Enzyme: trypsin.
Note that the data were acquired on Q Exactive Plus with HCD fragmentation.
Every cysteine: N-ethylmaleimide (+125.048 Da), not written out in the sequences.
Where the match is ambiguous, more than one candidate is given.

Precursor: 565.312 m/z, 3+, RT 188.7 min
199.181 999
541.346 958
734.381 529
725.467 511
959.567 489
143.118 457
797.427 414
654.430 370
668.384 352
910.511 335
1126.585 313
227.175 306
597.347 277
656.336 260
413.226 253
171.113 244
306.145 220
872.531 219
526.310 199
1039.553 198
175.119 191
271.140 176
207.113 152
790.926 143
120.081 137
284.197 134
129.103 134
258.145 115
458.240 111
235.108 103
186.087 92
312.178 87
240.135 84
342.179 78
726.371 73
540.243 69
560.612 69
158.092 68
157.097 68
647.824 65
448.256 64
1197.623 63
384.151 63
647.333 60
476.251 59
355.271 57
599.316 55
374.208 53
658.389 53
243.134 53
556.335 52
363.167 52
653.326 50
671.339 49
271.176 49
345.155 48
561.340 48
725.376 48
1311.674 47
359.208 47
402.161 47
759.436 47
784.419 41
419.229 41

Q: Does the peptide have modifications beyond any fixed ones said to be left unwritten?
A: Negative.

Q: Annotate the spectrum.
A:
175.119	y1
312.178	y2
413.226	y3
526.310	y4
597.347	y5
668.384	y6
797.427	y7
910.511	y8
1039.553	y9
1126.585	y10
1197.623	y11
599.316	y11++
1311.674	y12
656.336	y12++
734.381	y14++
790.926	y15++
227.175	b2
284.197	b3
784.419	b8
158.092	y1-NH3
647.333	y12-H2O++
647.824	y12-NH3++
725.376	y14-H2O++
199.181	a2
129.103	internal GV-CO
157.097	internal GV
186.087	internal NA
243.134	internal EL
271.140	internal GVN
342.179	internal GVNA
402.161	internal NASE

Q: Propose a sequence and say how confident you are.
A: LLGVNASELEAALTHR
How sure: confident
Probably co-isolated: GISFALPVGLR (2+), giving b2 171.113, b3 258.145, b5 476.251, y5 541.346, y6 654.430, y7 725.467, y8 872.531, y9 959.567